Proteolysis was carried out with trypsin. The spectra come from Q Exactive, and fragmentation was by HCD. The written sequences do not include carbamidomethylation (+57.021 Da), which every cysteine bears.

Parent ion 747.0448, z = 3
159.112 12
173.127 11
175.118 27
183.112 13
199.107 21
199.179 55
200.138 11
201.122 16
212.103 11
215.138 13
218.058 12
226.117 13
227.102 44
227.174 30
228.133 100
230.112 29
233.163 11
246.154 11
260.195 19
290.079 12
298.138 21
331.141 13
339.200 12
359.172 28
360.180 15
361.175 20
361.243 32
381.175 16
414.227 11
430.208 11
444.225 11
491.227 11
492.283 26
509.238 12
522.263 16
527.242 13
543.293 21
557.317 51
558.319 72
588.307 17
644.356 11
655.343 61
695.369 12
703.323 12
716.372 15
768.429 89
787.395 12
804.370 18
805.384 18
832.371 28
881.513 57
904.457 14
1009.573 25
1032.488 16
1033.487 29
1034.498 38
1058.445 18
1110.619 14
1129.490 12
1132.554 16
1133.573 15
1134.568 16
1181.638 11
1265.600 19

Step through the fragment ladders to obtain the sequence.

Precursor at m/z 747.0448 and 3+, hence neutral mass 2238.113 Da.

From a start of water plus a proton (19.018), the y ions read from the C-terminal end:
y2 260.195: +241.177 = maybe K + L/I; order not shown
y3 361.243: +101.048 = T
y4 492.283: +131.040 = M
y5 655.343: +163.060 = Y
y6 768.429: +113.086 = L/I
y7 881.513: +113.084 = L/I
y8 1009.573: +128.060 = Q
y9 1110.619: +101.046 = T
The whole peptide (MH+) lies 1128.50 above the last y ion, matching residues left unassigned

b ladder as read from the N-terminus, with a proton (1.007) as the base:
b2 227.174: +226.167 = a gap consistent with L/I + L/I
b4 444.225: +217.051 = maybe C(+57.02) + G; order not shown
b5 543.293: +99.068 = V
b6 703.323: +160.030 = C(+57.02)
b7 832.371: +129.048 = E
b 1129.490: +297.119 = residues left unassigned

These steps get as far as <gap 226.167><gap 217.051>VCE<gap 297.119>TQLLYMT<gap 241.177>, leaving the gaps open. L is written for L/I.

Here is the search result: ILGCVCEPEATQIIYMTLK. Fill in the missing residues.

226.167: IL, 226.168 by calculation
217.051: GC(cam), 217.052 by calculation
297.119: PEA, 297.132 by calculation
241.177: LK, 241.179 by calculation
The peptide's calculated mass is 2238.110 Da.

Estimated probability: 99%
Interpreted peaks: 199.179 -> a2 | 227.174 -> b2 | 260.195 -> y2 | 298.138 -> internal-PEA | 331.141 -> internal-LGC | 361.243 -> y3 | 430.208 -> internal-LGCV | 444.225 -> b4 | 492.283 -> y4 | 509.238 -> internal-IYMT | 527.242 -> internal-PEATQ | 543.293 -> b5 | 655.343 -> y5 | 695.369 -> y12-H2O++ | 703.323 -> b6 | 768.429 -> y6 | 804.370 -> a7 | 832.371 -> b7 | 881.513 -> y7 | 1009.573 -> y8 | 1110.619 -> y9 | 1129.490 -> b10